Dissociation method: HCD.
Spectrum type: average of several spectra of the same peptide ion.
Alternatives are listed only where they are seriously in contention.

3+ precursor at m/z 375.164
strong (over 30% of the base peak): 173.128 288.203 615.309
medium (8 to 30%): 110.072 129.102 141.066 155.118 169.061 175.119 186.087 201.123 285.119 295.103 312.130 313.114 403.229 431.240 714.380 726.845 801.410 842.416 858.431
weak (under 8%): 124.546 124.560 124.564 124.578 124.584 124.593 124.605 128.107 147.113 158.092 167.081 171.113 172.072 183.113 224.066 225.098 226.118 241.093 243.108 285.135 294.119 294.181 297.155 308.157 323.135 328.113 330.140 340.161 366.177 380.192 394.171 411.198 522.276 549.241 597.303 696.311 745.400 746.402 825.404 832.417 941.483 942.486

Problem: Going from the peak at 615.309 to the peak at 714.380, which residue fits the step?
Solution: Gap of 99.071 observed, consistent with residue mass 99.068 for valine (V).

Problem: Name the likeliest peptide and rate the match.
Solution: ANGS(ph)VPDDLR
Confidence in the match: 0.99

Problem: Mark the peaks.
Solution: 158.09 = a2, 169.06 = b2-NH3, 175.12 = y1, 186.09 = b2, 225.10 = b3-H2O, 243.11 = b3, 288.20 = y2, 308.16 = y5 2+, 312.13 = b4-H3PO4, 328.11 = int. PDD, 403.23 = y3, 411.20 = b5-H3PO4, 597.30 = y5-H2O, 615.31 = y5, 714.38 = y6

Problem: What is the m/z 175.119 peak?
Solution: m/z 175.119 is y1: the last residue (R), charge 1+.

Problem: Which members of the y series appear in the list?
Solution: y1, y2, y3, y5 and y6.